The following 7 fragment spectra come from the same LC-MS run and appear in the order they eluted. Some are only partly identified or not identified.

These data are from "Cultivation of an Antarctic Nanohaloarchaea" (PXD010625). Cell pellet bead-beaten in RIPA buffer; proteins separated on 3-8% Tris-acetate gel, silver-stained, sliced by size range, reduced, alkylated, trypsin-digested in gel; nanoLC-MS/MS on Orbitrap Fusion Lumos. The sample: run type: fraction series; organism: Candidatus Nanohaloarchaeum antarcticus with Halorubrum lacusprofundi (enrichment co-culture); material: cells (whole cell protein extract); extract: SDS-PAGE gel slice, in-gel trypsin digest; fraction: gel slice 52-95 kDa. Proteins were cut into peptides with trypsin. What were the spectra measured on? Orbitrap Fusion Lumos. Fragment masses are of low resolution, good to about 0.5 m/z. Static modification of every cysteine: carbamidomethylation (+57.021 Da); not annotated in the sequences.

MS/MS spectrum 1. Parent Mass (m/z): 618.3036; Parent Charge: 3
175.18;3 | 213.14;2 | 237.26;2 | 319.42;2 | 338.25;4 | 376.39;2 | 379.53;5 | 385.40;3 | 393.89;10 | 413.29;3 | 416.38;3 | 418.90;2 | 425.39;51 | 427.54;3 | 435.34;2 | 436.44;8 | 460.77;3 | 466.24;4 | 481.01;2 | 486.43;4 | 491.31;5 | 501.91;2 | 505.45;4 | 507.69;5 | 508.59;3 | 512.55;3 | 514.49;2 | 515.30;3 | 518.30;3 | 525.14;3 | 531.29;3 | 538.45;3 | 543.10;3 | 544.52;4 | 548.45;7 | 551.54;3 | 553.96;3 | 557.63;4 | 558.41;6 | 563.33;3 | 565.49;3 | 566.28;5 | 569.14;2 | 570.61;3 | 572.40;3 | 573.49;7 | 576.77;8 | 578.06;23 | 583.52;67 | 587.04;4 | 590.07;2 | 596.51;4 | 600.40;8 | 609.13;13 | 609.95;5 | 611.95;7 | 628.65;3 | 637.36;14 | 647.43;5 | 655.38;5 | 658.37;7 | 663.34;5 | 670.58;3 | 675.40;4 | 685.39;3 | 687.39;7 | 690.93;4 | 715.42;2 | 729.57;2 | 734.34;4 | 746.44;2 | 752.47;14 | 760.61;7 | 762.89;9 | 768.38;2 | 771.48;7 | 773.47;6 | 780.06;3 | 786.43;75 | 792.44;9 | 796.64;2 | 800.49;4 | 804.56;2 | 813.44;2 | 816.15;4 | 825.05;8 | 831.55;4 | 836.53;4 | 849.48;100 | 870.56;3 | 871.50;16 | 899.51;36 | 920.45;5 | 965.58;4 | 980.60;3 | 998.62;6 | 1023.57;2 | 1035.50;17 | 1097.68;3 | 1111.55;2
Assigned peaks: -
Interpretation: no peptide assigned

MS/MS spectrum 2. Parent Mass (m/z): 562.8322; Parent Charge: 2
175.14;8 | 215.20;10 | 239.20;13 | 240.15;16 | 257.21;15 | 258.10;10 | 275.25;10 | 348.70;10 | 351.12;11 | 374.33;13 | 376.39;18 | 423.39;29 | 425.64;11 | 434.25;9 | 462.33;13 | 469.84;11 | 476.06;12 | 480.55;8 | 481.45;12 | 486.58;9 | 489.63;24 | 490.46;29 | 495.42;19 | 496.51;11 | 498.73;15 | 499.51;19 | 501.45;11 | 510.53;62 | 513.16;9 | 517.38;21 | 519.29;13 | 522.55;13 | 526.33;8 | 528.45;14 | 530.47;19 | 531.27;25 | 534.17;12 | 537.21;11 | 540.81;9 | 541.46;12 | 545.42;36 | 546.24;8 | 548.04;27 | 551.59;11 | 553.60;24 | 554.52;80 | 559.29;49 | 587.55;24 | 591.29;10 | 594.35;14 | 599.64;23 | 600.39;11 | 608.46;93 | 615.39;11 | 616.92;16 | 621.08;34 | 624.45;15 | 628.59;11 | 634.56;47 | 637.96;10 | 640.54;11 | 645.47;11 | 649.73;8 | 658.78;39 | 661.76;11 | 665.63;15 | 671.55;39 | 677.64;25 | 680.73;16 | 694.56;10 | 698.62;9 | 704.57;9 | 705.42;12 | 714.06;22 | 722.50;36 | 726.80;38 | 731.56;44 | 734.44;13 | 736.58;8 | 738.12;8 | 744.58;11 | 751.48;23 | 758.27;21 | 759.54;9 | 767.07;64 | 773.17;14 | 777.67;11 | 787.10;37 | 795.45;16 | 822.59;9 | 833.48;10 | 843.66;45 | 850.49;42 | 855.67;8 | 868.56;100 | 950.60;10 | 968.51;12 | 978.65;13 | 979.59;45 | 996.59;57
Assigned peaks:
* 275.25 = y2 +QK
* 374.33 = y3 +V
* 608.46 = y5 +PH
* 868.56 = y7 +FL
* 996.59 = y8 +Q
* 257.21 = b2 +KQ
* 517.38 = b4 +FL
* 751.48 = b6 +PH
* 850.49 = b7 +V
* 978.65 = b8 +Q
* 239.20 = b2-H2O
* 240.15 = b2-NH3
* 734.44 = b6-NH3
* 833.48 = b7-NH3
* 376.39 = a3 or b6²⁺
Interpretation: KQFLPHVQK, probability 0.70

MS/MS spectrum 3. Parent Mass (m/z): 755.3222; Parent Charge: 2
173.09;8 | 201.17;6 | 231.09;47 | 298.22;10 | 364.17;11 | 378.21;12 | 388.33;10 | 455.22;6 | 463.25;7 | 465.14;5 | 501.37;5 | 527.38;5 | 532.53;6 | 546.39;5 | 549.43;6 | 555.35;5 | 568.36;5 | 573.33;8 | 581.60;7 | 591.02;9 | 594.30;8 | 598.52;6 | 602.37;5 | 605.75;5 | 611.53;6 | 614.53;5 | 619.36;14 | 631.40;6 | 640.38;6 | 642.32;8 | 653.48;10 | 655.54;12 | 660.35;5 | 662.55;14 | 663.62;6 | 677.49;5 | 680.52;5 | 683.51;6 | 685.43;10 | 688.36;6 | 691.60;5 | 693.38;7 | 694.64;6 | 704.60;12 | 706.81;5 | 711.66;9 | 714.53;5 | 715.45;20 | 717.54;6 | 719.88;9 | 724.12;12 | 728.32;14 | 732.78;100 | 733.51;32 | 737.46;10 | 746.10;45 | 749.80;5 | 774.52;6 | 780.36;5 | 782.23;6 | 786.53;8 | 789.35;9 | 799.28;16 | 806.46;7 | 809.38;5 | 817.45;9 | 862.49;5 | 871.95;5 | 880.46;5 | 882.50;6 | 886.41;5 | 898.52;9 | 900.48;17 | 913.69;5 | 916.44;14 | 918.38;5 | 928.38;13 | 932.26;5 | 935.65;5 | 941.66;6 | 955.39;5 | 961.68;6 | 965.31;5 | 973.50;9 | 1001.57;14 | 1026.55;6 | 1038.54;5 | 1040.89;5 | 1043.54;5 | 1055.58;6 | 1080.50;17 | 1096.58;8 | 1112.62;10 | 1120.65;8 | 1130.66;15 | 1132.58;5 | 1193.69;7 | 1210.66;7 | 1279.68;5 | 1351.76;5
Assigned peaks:
* 231.09 = y2 +PD
* 378.21 = y3 +M[Oxidation]
* 594.30 = y5 +TD
* 693.38 = y6 +V
* 201.17 = b2 +TV
* 817.45 = b9
* 916.44 = b10 +V
* 1132.58 = b12 +TD
* 1279.68 = b13 +M[Oxidation]
* 298.22 = b3-NH3
* 455.22 = b5-H2O
* 728.32 = b8-H2O
* 799.28 = b9-H2O
* 898.52 = b10-H2O
* 173.09 = a2
* 789.35 = a9
Interpretation: TVNSASEGAVTDM[Oxidation]PD, probability 0.75

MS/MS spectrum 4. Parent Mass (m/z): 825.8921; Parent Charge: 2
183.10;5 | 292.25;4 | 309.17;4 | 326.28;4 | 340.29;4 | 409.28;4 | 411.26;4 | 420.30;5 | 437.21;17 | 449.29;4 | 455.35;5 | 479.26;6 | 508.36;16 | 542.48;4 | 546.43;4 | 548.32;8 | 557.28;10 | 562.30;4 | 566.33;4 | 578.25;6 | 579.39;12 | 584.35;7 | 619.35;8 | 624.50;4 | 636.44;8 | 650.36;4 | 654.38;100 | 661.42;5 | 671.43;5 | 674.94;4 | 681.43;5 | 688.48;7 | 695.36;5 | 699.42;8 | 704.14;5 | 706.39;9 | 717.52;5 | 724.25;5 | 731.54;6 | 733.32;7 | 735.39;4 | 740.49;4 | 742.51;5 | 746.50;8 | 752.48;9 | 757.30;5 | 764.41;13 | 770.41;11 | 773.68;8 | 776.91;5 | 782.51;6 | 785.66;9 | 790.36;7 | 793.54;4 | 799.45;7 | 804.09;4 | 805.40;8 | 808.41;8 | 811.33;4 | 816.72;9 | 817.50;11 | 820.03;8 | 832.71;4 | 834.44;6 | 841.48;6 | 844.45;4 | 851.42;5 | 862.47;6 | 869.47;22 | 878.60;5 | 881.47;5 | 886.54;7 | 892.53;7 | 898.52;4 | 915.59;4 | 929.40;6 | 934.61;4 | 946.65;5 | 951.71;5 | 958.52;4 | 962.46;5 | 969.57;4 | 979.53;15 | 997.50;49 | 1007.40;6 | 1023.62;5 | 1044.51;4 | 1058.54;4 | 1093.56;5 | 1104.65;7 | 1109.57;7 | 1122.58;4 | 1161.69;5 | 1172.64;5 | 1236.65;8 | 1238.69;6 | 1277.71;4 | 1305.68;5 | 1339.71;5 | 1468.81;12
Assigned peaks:
* 557.28 = y6
* 654.38 = y7 +P
* 782.51 = y8 +Q
* 881.47 = y9 +V
* 292.25 = b2 +YK
* 455.35 = b3 +Y
* 584.35 = b4 +E
* 699.42 = b5 +D
* 770.41 = b6 +A
* 869.47 = b7 +V
* 997.50 = b8 +Q
* 1305.68 = b11 +PPN
* 764.41 = y8-H2O
* 437.21 = b3-H2O
* 566.33 = b4-H2O
* 681.43 = b5-H2O
* 752.48 = b6-H2O
* 851.42 = b7-H2O
* 979.53 = b8-H2O
* 671.43 = a5
* 841.48 = a7
* 969.57 = a8
* 1277.71 = a11
* 816.72 = precursor-H2O²⁺
Interpretation: YKYEDAVQPPNQAAG, probability 0.99

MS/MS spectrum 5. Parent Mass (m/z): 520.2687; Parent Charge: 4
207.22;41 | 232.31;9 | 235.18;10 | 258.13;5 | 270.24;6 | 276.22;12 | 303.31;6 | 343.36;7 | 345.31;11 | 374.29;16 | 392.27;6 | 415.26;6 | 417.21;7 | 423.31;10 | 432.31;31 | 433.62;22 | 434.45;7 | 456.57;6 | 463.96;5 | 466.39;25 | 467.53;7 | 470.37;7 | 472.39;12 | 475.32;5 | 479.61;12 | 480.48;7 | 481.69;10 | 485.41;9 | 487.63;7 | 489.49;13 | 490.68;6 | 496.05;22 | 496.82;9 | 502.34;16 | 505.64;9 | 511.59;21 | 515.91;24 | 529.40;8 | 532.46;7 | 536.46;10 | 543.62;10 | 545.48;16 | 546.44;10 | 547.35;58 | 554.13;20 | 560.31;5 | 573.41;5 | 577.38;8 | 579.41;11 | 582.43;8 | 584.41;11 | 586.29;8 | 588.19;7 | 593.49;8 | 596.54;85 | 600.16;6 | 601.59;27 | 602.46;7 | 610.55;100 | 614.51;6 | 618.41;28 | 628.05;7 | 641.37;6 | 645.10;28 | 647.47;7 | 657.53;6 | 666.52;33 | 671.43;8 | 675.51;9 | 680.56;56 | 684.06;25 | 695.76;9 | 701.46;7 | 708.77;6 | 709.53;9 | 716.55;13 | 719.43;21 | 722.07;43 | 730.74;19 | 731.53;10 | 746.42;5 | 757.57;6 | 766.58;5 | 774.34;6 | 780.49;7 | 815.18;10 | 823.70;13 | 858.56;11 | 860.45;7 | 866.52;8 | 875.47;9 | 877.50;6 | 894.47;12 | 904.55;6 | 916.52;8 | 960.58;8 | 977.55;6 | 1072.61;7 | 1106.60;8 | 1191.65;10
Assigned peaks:
* 232.31 = y2 +GR
* 345.31 = y3 +L
* 432.31 = y4 +S
* 547.35 = y5 +D
* 618.41 = y6 +A
* 719.43 = y7 +T
* 545.48 = b5
* 1191.65 = b10
* 596.54 = b10²⁺
* 645.10 = b11²⁺ +P
* 680.56 = b12²⁺ +A
* 766.58 = b14²⁺ +TA
* 415.26 = y4-NH3
* 701.46 = y7-H2O
* 270.24 = b3-H2O
* 671.43 = b12-H2O²⁺
* 722.07 = b13-H2O²⁺
* 815.18 = b15-H2O²⁺
* 858.56 = b16-H2O²⁺
* 515.91 = precursor-H2O⁴⁺
Interpretation: TSVKEFRVDEPATADSLGR, probability 0.95

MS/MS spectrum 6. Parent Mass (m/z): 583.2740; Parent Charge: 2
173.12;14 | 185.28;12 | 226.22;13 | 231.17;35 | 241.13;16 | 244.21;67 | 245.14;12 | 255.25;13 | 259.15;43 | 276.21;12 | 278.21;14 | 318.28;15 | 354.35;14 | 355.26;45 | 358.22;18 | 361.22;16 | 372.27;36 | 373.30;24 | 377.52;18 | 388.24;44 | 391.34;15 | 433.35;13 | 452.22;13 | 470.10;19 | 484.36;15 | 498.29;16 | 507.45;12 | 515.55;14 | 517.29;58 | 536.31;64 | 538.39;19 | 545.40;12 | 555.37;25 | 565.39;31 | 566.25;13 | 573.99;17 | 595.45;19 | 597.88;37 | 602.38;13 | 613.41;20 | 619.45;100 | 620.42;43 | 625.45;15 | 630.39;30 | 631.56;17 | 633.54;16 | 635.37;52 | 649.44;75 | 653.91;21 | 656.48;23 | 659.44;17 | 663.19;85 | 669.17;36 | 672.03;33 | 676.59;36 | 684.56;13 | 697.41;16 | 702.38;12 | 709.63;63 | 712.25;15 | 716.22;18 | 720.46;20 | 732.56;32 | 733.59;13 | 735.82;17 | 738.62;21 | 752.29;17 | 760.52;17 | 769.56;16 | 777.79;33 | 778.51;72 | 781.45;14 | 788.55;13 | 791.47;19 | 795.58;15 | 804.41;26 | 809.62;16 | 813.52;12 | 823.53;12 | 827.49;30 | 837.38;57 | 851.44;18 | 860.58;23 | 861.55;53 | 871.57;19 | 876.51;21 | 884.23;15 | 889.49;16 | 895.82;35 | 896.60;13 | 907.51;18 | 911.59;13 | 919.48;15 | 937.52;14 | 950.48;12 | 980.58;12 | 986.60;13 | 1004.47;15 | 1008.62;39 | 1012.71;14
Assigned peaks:
* 244.21 = y2 +PK
* 373.30 = y3 +E
* 536.31 = y4 +Y
* 649.44 = y5 +L
* 778.51 = y6 +E
* 907.51 = y7 +E
* 259.15 = b2 +[Gln->pyro-Glu]-QF
* 388.24 = b3 +E
* 517.29 = b4 +E
* 630.39 = b5 +L
* 226.22 = y2-H2O
* 889.49 = y7-H2O
* 241.13 = b2-H2O
* 231.17 = a2
Interpretation: [Gln->pyro-Glu]-QFEELYEPK, probability 0.90

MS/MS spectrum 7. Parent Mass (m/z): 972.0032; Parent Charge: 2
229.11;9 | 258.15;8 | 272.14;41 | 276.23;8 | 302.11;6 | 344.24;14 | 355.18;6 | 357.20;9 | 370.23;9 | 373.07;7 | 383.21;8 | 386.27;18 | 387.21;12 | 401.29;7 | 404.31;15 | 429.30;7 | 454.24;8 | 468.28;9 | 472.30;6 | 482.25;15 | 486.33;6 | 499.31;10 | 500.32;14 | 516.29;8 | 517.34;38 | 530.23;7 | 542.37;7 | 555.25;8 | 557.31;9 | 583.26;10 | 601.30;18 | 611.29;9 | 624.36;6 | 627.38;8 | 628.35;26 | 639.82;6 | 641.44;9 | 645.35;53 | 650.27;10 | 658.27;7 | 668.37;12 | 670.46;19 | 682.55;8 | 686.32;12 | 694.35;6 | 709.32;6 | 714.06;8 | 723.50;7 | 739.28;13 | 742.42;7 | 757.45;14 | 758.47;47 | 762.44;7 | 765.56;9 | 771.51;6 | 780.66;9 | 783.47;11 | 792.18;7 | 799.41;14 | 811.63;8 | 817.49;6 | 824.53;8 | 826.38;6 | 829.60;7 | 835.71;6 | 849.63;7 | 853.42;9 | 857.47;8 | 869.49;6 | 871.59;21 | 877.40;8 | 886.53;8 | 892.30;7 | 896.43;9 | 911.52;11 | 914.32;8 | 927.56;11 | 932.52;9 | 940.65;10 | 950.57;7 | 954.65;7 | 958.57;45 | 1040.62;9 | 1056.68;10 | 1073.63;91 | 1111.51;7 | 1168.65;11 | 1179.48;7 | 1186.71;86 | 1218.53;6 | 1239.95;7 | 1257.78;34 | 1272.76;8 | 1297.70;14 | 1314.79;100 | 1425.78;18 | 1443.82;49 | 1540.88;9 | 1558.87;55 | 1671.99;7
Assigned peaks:
* 276.23 = y2 +EK
* 404.31 = y3 +Q
* 517.34 = y4 +L
* 645.35 = y5 +Q
* 758.47 = y6 +I
* 871.59 = y7 +L
* 958.57 = y8 +S
* 1073.63 = y9 +D
* 1186.71 = y10 +L
* 1257.78 = y11 +A
* 1314.79 = y12 +G
* 1443.82 = y13 +E
* 1558.87 = y14 +D
* 1671.99 = y15 +L
* 272.14 = b3 +GVD
* 500.32 = b5 +LD
* 686.32 = b7 +EG
* 757.45 = b8 +A
* 258.15 = y2-H2O
* 386.27 = y3-H2O
* 499.31 = y4-H2O
* 627.38 = y5-H2O
* 628.35 = y5-NH3
* 940.65 = y8-H2O
* 1056.68 = y9-NH3
* 1297.70 = y12-NH3
* 1425.78 = y13-H2O
* 1540.88 = y14-H2O
* 482.25 = b5-H2O
* 611.29 = b6-H2O
* 668.37 = b7-H2O
* 739.28 = b8-H2O
* 357.20 = a4
* 472.30 = a5
* 601.30 = a6
* 658.27 = a7
Interpretation: GVDLDEGALDSLIQLQEK, probability 0.99